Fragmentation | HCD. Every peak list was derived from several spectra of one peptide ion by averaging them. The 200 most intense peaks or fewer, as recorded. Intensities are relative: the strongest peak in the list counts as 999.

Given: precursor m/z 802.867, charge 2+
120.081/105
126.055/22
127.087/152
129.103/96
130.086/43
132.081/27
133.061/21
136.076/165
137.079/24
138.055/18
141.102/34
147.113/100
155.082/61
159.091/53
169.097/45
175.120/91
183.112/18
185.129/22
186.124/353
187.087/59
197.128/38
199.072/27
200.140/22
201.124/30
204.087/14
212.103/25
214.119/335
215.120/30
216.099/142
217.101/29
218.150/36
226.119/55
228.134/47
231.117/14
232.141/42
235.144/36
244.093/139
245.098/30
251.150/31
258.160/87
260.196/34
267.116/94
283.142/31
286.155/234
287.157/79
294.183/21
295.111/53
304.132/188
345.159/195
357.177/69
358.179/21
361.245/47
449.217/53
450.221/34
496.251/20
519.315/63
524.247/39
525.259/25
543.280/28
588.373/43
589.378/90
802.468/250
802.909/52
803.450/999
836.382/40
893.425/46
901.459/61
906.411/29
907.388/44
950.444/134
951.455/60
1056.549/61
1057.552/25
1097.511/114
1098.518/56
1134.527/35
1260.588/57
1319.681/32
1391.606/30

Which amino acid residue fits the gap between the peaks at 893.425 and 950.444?
The gap is 57.019, which matches glycine (G), residue mass 57.021.

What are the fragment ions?
186.124 → a2
214.119 → b2
345.159 → b3
136.076 → immonium Y
950.444 → y10
1097.511 → y11
120.081 → immonium F
147.113 → y1
129.103 → y1-H2O
267.116 → MY-CO internal
519.315 → y5
951.455 → y10 iso1
1260.588 → y12
1098.518 → y11 iso1
295.111 → MY internal
361.245 → y3
893.425 → y9
130.086 → y1-NH3
260.196 → y2
215.120 → b2 iso1
1391.606 → y13
137.079 → immonium Y iso1
231.117 → VM internal

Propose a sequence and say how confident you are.
NVMYFGGN(deam)SDASTIK, 99%